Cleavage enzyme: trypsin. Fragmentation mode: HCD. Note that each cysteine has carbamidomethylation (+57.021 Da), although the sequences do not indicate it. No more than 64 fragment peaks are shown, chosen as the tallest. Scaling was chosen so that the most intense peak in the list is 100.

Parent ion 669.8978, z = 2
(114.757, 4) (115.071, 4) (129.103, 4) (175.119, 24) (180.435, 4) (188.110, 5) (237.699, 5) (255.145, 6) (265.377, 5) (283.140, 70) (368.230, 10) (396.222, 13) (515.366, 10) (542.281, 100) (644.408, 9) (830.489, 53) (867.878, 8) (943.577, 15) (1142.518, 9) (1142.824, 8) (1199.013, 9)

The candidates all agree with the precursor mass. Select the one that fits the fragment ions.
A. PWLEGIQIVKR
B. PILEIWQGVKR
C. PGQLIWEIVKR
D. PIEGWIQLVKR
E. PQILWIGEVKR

Which one? C, PGQLIWEIVKR. The number of matched b and y ions is 2 for A, 1 for B, 7 for C, 2 for D and 1 for E.

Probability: 99%
Interpreted peaks:
mz,ion
175.119,y1
255.145,a3
283.140,b3
368.230,a4
396.222,b4
515.366,y4
644.408,y5
830.489,y6
943.577,y7